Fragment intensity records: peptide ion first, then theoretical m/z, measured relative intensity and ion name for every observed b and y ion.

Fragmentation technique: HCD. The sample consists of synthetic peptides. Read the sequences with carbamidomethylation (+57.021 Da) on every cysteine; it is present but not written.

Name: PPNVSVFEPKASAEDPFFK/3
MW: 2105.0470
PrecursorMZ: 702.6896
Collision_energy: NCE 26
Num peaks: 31
147.113 5 y1
294.181 10 y2
309.156 1 b3
408.224 6 b4
441.250 1 y3
495.256 3 b5
538.302 66 y4
570.290 1 y10^2+
583.814 13 b11^2+
594.325 9 b6
618.817 35 y11^2+
627.330 3 b12^2+
653.329 4 y5
727.370 3 b14^2+
741.393 7 b7
756.872 3 y13^2+
782.372 4 y6
784.883 100 b15^2+
833.410 1 b16^2+
849.922 10 y15^2+
853.409 9 y7
870.436 42 b8
899.457 3 y16^2+
906.944 13 b17^2+
940.441 16 y8
956.478 9 y17^2+
980.478 4 b18^2+
1005.004 18 y18^2+
1011.478 19 y9
1139.573 2 y10
1236.626 4 y11

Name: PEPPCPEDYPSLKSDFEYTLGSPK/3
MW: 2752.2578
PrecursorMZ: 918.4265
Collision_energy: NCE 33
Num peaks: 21
147.113 20 y1
227.103 87 b2
244.166 100 y2
324.155 10 b3
331.198 25 y3
388.219 29 y4
501.303 23 y5
581.239 19 b5
602.351 22 y6
686.343 25 y12^2+
765.414 26 y7
834.928 23 y15^2+
894.457 21 y8
916.459 34 y16^2+
1041.525 31 y9
1087.020 35 y19^2+
1215.562 17 y21^2+
1243.584 67 y11
1264.089 18 y22^2+
1371.679 25 y12
1668.848 11 y15

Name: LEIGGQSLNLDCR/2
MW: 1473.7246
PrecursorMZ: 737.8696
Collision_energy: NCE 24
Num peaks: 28
175.119 4 y1
243.134 72 b2
335.150 27 y2
356.218 11 b3
413.239 6 b4
450.177 20 y3
470.261 3 b5
503.243 1 y8^2+
531.753 3 y9^2+
560.264 7 y10^2+
563.261 13 y4
598.320 9 b6
616.806 100 y11^2+
677.304 31 y5
681.328 6 y12^2+
685.352 6 b7
790.388 18 y6
798.436 4 b8
877.420 44 y7
912.479 3 b9
1005.478 11 y8
1025.563 4 b10
1062.500 23 y9
1119.521 67 y10
1140.589 5 b11
1232.605 25 y11
1300.620 1 b12
1361.648 1 y12

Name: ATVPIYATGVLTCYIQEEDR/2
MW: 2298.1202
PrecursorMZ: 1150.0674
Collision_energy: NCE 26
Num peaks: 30
173.092 2 b2
175.119 5 y1
272.160 1 b3
290.146 4 y2
369.213 6 b4
419.188 6 y3
482.297 5 b5
548.231 8 y4
645.361 6 b6
676.290 15 y5
716.398 3 b7
789.374 8 y6
792.372 1 y13^2+
817.445 3 b8
874.467 3 b9
909.422 7 y15^2+
952.437 10 y7
973.535 5 b10
1014.491 100 y17^2+
1064.025 10 y18^2+
1086.619 3 b11
1112.468 18 y8
1187.667 1 b12
1213.515 34 y9
1326.599 41 y10
1425.668 8 y11
1482.689 22 y12
1583.737 15 y13
1654.774 9 y14
1817.837 4 y15

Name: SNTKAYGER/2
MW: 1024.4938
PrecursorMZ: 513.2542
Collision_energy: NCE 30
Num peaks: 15
175.119 32 y1
202.082 30 b2
303.130 8 b3
304.162 14 y2
361.183 14 y3
362.193 8 y6^2+
412.717 24 y7^2+
469.738 11 y8^2+
502.262 8 b5
524.246 39 y4
595.283 100 y5
665.325 2 b6
722.347 5 b7
723.378 31 y6
824.426 30 y7

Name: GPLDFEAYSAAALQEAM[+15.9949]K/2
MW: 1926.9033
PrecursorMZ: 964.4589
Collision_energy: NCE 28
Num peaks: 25
147.113 17 y1
155.081 21 b2
268.166 19 b3
294.148 13 y2
365.185 22 y3
383.193 51 b4
494.228 27 y4
530.261 31 b5
622.286 22 y5
659.304 31 b6
730.341 33 b7
735.371 33 y6
773.366 11 y14^2+
806.408 39 y7
877.445 48 y8
893.404 26 b8
935.948 20 y17^2+
948.482 40 y9
1035.514 100 y10
1122.510 12 b11
1198.577 72 y11
1269.614 65 y12
1398.657 42 y13
1545.725 19 y14
1660.752 17 y15

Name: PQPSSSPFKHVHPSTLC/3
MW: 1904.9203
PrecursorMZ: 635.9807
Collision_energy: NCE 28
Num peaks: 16
179.048 40 y1
226.119 84 b2
292.133 9 y2
393.180 5 y3
577.265 32 y5
661.837 3 y11^2+
665.339 4 b12^2+
714.324 8 y6
748.869 4 y13^2+
792.385 5 y14^2+
813.392 5 y7
840.912 100 y15^2+
864.447 3 b16^2+
950.451 7 y8
1078.546 3 y9
1322.667 4 y11

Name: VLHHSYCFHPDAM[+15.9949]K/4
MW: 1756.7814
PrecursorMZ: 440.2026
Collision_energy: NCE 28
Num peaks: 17
147.113 23 y1
213.160 14 b2
289.136 31 y5^2+
350.219 8 b3
365.185 8 y3
470.197 16 y11^3+
480.212 7 y4
487.278 5 b4
488.887 10 b12^3+
511.215 15 y8^2+
515.884 100 y12^3+
553.578 63 y13^3+
577.265 38 y5
592.747 8 y9^2+
636.263 16 y10^2+
704.792 34 y11^2+
732.828 6 b12^2+

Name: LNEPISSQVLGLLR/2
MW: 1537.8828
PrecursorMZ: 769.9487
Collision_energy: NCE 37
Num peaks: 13
175.119 22 y1
228.134 51 b2
288.203 8 y2
357.177 8 b3
458.309 23 y4
571.393 17 y5
670.461 15 y6
798.520 14 y7
885.552 31 y8
972.584 82 y9
1085.668 22 y10
1182.720 100 y11
1311.763 10 y12

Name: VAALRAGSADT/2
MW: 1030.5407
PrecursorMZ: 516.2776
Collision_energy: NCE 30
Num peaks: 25
120.066 41 y1
171.113 86 b2
235.092 29 y2
242.150 24 b3
306.130 1 y3
320.200 1 b7^2+
355.234 2 b4
363.716 1 b8^2+
393.162 2 y4
399.235 1 b9^2+
431.225 3 y9^2+
450.183 1 y5
456.749 9 b10^2+
466.743 1 y10^2+
511.335 14 b5
521.220 3 y6
582.372 5 b6
639.394 9 b7
677.321 18 y7
726.426 12 b8
790.405 22 y8
797.463 35 b9
861.442 100 y9
912.490 42 b10
932.480 43 y10

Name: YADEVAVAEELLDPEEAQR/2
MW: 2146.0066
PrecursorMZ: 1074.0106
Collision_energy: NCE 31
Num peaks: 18
175.119 12 y1
235.108 4 b2
350.135 7 b3
479.177 13 b4
503.257 7 y4
578.246 12 b5
649.283 13 b6
729.353 100 y6
748.351 10 b7
844.380 25 y7
948.431 7 b9
957.464 18 y8
1070.548 14 y9
1199.590 15 y10
1328.633 17 y11
1399.670 45 y12
1498.738 13 y13
1569.776 16 y14

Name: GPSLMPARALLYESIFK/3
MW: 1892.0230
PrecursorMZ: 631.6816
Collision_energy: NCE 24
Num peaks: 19
147.113 4 y1
155.081 9 b2
242.114 9 b3
294.181 3 y2
355.198 6 b4
393.705 2 y6^2+
441.237 3 b9^2+
486.238 8 b5
494.297 2 y4
497.779 5 b10^2+
554.321 3 b11^2+
623.340 3 y5
704.403 100 y12^2+
769.924 68 y13^2+
786.403 6 y6
826.466 21 y14^2+
869.982 51 y15^2+
881.466 3 b9
899.487 6 y7

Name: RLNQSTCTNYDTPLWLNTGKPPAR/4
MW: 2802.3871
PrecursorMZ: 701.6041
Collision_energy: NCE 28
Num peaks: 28
175.119 8 y1
300.167 5 b5^2+
384.235 9 b3
440.262 49 y4
450.594 26 y12^3+
484.277 7 y13^3+
512.294 19 b4
538.251 5 b9^2+
568.357 5 y5
570.320 24 y10^2+
599.326 16 b5
619.783 20 b10^2+
625.378 6 y6
626.862 5 y11^2+
675.388 99 y12^2+
700.374 36 b6
702.014 100 y18^3+
725.912 35 y13^2+
726.426 40 y7
727.820 6 b12^2+
783.425 54 y14^2+
840.469 13 y8
860.404 19 b7
864.957 35 y15^2+
921.979 16 y16^2+
953.553 13 y9
961.452 12 b8
1075.495 24 b9